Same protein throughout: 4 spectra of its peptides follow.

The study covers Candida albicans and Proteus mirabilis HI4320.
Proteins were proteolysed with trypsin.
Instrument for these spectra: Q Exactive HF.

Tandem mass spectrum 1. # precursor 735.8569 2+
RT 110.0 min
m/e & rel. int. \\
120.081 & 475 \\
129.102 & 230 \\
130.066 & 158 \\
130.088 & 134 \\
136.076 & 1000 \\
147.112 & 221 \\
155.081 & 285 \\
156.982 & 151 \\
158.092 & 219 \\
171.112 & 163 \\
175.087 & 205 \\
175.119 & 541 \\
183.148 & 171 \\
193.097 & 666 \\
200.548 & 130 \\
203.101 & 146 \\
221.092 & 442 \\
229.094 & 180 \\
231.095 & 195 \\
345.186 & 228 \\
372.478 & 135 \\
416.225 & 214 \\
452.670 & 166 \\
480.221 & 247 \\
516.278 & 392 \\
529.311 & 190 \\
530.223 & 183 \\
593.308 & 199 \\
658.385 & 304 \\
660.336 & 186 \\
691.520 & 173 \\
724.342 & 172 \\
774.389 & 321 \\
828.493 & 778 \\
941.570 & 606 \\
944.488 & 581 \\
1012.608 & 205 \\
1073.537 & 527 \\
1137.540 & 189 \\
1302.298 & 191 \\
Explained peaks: y1 +R = 175.119, y4 +ASM(ox) = 480.221, y5 +L = 593.308, y6 +M = 724.342, y10 = 1137.540, b2 +GY = 221.092, y1-NH3 = 158.092, y3-CH4SO = 345.186, y4-CH4SO = 416.225, y5-CH4SO = 529.311, y7-CH4SO = 774.389, y10-CH4SO = 1073.537, a2 = 193.097, imm. Y = 136.076
Leading candidate: GYIEGLNMLASM(ox)R
Conf.: 98%
Other contenders: nothing close
Another precursor seems to contribute: TENNALGIVIEAAR, 2+, precursor 735.90. Ions: b2 = 231.095, b5 = 530.223, y6 = 658.385, y8 = 828.493, y10 = 1012.608

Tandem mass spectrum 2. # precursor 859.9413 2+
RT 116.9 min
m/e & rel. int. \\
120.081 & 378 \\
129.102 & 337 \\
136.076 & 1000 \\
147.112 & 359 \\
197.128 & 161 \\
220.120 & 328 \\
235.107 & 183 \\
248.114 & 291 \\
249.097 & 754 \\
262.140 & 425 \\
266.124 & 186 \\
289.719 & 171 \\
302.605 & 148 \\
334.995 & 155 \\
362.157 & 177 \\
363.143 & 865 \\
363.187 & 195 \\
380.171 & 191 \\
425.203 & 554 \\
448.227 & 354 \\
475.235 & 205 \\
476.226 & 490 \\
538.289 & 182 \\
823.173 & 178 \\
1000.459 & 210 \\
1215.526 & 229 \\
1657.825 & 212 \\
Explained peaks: y1 +K = 147.112, y2 +D = 262.140, y3 +Y = 425.203, y4 +I = 538.289, y8 = 1000.459, b2 +QH = 266.124, b3 +N = 380.171, y1-H2O = 129.102, b2-H2O = 248.114, b2-NH3 = 249.097, b3-H2O = 362.157, b3-NH3 = 363.143, b4-H2O = 475.235, b4-NH3 = 476.226, imm. F = 120.081, imm. Y = 136.076
Leading candidate: QHNLIIFADEIYDK
Conf.: 99%
Other contenders: nothing close

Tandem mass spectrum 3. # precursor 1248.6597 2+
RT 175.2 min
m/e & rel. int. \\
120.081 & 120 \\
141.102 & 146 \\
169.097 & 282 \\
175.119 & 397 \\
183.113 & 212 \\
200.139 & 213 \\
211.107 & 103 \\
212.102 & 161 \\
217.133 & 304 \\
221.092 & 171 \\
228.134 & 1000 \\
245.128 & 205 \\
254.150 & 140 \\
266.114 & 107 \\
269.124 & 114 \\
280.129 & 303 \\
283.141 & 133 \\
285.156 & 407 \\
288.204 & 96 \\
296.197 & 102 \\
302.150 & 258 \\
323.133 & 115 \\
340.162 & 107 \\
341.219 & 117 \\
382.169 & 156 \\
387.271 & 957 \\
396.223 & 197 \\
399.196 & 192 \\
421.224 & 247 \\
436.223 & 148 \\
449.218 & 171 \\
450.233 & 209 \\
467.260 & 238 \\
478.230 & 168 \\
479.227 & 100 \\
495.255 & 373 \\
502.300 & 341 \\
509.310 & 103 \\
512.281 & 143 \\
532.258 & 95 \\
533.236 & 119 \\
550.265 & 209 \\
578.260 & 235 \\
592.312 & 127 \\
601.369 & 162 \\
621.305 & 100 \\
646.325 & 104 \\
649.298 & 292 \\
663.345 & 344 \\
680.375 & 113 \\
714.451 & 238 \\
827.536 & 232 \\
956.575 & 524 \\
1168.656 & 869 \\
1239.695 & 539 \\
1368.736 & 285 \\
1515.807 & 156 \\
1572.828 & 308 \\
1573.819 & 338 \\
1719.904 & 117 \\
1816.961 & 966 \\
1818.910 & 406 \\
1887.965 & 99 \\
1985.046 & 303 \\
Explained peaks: y1 +R = 175.119, y2 +I = 288.204, y3 +V = 387.271, y4 +D = 502.300, y5 +V = 601.369, y6 +L = 714.451, y7 +I = 827.536, y8 +E = 956.575, y10 +PD = 1168.656, y11 +A = 1239.695, y12 +E = 1368.736, y13 +F = 1515.807, y14 +G = 1572.828, y15 +F = 1719.904, y16 +P = 1816.961, y18 +PA = 1985.046, b2 +LN = 228.134, b3 +I = 341.219, b5 +GN = 512.281, b7 +PA = 680.375, b2-NH3 = 211.107, b5-NH3 = 495.255, b6-NH3 = 592.312, b7-NH3 = 663.345, a2 = 200.139, internal PA-CO = 141.102, internal PA = 169.097, internal NP = 212.102, internal PF-CO = 217.133, internal PF = 245.128, internal GNP = 269.124, internal NPA = 283.141, internal NIG = 285.156, internal PFG = 302.150, internal GNPA = 340.162, internal NIGN = 399.196, internal PFGF = 449.218, internal PFGFE = 578.260, internal PFGFEA = 649.298, imm. F = 120.081, y14 isotope = 1573.819
Leading candidate: LNIGNPAPFGFEAPDEILVDVIR
Conf.: 99%
Other contenders: nothing close

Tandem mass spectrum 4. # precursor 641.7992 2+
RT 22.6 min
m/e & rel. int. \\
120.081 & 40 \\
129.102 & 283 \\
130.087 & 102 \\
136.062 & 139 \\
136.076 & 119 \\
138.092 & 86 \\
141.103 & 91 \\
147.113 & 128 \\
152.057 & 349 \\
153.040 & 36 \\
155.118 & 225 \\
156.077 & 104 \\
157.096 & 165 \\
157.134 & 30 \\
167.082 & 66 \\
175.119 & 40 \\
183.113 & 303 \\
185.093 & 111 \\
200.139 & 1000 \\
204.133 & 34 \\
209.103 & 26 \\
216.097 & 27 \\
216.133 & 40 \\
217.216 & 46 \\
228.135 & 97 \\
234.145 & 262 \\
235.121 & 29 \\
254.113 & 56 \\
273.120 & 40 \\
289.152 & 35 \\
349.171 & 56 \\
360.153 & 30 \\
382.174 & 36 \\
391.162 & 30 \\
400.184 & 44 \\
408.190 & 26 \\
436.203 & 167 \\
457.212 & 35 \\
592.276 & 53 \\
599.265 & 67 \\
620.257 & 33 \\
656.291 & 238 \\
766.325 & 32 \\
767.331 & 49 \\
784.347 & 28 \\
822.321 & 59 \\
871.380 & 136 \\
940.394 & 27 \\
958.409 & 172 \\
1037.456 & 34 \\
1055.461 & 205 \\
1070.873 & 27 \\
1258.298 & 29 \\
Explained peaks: y1 +K = 147.113, y2 +S = 234.145, y3 +D = 349.171, y4 +S = 436.203, y5 +Y = 599.265, y6 +G = 656.291, y7 +Q = 784.347, y8 +S = 871.380, y9 +S = 958.409, y10 +P = 1055.461, b2 +NL = 228.135, y1-H2O = 129.102, y1-NH3 = 130.087, y2-H2O = 216.133, y9-H2O = 940.394, y10-H2O = 1037.456, a2 = 200.139, internal PS-CO = 157.096, internal PS-H2O = 167.082, internal PS = 185.093, internal SQ = 216.097, internal SQG = 273.120, internal SSQG = 360.153, internal PSSQ = 400.184, imm. Y = 136.076
Leading candidate: NLPSSQGYSDSK
Conf.: 99%
Other contenders: nothing close

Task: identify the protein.
Glutamate-pyruvate aminotransferase AlaA (PMI1765, B4EZD3, Proteus mirabilis).

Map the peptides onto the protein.
LNIGNPAPFGFEAPDEILVDVIR (38-60), NLPSSQGYSDSK (61-72), QHNLIIFADEIYDK (199-212), GYIEGLNMLASMR (263-275).

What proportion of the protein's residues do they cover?
62 of 404 residues (15%).